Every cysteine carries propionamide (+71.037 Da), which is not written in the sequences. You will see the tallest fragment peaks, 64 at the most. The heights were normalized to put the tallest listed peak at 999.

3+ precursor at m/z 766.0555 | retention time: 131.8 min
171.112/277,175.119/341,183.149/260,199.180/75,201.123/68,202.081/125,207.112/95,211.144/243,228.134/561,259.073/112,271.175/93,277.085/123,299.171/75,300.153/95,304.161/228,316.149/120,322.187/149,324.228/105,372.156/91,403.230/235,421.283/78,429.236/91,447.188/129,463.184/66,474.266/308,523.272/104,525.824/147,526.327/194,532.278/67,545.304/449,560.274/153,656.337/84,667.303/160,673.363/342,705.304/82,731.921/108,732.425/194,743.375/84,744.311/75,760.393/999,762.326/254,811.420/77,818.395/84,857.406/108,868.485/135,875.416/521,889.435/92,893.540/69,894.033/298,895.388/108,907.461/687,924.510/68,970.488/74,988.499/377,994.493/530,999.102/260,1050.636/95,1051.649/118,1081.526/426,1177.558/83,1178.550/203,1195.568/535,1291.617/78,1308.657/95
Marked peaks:
  171.112 b2
  175.119 y1
  201.123 int LS
  202.081 int NS
  228.134 int LN
  259.073 int EM[Oxidation]-H2O
  277.085 int EM[Oxidation]
  300.153 b3
  304.161 y2
  316.149 int LSD
  403.230 y3
  429.236 int LSDI
  447.188 b4
  463.184 int M[Oxidation]LSD
  474.266 y4
  532.278 a5
  545.304 y5
  560.274 b5
  656.337 y6-NH3
  673.363 y6
  760.393 y7
  762.326 b7
  811.420 b8-CH4SO
  857.406 b8-H2O
  875.416 b8
  907.461 y8
  970.488 b9-H2O
  988.499 b9
  994.493 y9
  1081.526 y10
  1177.558 y11-H2O
  1178.550 y11-NH3
  1195.568 y11
  1291.617 y12-NH3
  1308.657 y12
Best match: AVEM[Oxidation]LSDILLNSSFSQAAVER
Estimated confidence: 99%
Calculated monoisotopic mass: 2295.1417 Da; Explained intensity: 71%; Source protein: mitochondrial processing peptidase (PANT1444_LOCUS12372, A0A7S0ERV0); Precursor neutral mass: 2295.145 Da; Order not fixed by the main ion series: A1-V2, S6-D7

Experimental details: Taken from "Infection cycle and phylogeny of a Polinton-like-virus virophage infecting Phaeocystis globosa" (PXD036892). Enzyme used for proteolysis: trypsin. Ions fragmented via HCD.